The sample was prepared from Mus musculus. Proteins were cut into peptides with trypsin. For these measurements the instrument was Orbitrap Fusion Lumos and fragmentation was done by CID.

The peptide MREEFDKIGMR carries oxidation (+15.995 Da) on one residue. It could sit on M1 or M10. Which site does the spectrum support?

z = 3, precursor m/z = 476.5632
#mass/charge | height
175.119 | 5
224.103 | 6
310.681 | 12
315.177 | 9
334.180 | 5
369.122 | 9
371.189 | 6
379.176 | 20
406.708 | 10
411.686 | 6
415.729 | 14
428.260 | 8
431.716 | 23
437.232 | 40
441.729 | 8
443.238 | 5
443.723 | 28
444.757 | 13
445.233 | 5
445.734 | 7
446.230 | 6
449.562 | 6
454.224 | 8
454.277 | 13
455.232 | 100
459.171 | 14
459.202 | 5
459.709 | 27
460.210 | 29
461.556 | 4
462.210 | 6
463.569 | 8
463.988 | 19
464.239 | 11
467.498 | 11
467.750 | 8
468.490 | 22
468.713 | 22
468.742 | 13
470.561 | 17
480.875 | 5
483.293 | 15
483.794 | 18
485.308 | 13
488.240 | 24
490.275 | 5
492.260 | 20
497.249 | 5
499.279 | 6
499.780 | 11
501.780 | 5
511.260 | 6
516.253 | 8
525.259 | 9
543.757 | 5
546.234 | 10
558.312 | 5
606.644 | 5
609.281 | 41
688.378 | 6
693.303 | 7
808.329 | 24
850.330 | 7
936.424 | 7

Placement on M10 fits y_3 at 379.176, b_7²⁺ at 468.713 and b_6 at 808.329; placement on M1 does not. M10 bears the modification, and the peptide is MREEFDKIGM[Oxidation]R.

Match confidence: secure, 99%
Peak identities: [(175.119, "y_1"), (379.176, "y_3"), (492.260, "y_4"), (310.681, "y_5²⁺"), (441.729, "y_7²⁺"), (546.234, "b_4"), (693.303, "b_5"), (808.329, "b_6"), (936.424, "b_7"), (468.713, "b_7²⁺"), (525.259, "b_8²⁺"), (315.177, "y_3-CH4SO"), (428.260, "y_4-CH4SO"), (497.249, "y_8-H2O²⁺"), (459.709, "b_7-H2O²⁺"), (516.253, "b_8-H2O²⁺"), (455.232, "prec-CH4SO³⁺"), (470.561, "prec-H2O³⁺"), (460.210, "b_7-H2O²⁺ 13C")]